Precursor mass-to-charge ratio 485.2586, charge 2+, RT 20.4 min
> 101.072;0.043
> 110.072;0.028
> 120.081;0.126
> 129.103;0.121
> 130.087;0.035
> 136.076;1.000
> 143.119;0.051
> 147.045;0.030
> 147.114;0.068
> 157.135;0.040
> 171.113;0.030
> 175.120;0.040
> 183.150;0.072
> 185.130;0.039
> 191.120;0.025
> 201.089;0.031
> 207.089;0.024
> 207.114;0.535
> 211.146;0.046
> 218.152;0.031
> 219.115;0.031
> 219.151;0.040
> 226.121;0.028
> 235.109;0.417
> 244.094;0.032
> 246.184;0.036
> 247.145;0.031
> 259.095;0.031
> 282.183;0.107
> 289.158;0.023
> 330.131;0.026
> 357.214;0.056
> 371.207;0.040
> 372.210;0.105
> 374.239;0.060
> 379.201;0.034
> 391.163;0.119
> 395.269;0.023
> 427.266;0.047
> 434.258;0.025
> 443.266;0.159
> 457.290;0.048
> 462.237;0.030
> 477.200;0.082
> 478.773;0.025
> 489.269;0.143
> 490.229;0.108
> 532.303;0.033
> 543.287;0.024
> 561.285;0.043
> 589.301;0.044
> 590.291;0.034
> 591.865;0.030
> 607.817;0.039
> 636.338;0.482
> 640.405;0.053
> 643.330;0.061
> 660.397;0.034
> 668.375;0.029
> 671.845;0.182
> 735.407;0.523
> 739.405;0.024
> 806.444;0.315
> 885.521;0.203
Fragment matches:
101.07: immonium Q
120.08: immonium F
129.10: y1-H2O
130.09: y1-NH3
136.08: immonium Y
143.12: AV-CO internal
147.11: y1
171.11: AV internal
207.11: a2
219.15: VF-CO internal
235.11: b2
244.09: DQ internal
246.18: y2
247.15: VF internal
357.21: y3-NH3
374.24: y3
391.16: FDQ internal
489.27: y4
490.23: VFDQ internal
636.34: y5
735.41: y6
806.44: y7
Peptide candidates:
1. YAVFDQVK - high, 99%
Mods: none
Matched intensity: 68%
Bonds covered: 7 of 7
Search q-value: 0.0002
Source protein: Alcohol dehydrogenase (DEACI_1273, A0A8S0X475)
Position in protein: 68-75
Protein's organism: Acididesulfobacillus acetoxydans

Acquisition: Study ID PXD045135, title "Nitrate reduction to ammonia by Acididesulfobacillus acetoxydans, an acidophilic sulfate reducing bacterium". The sample was sourced from Acididesulfobacillus acetoxydans. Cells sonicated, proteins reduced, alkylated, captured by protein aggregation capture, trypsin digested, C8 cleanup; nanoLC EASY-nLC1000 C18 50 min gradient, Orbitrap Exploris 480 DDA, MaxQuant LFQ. Conditions of this sample: strain: DSM 29876; material: cells; medium: anoxic basal medium with glycerol and yeast extract; time: mid-exponential phase; treatment: sulfate as electron acceptor (20 mM sulfate). Digest: trypsin. Recorded with HCD fragmentation (instrument: Orbitrap Exploris 480).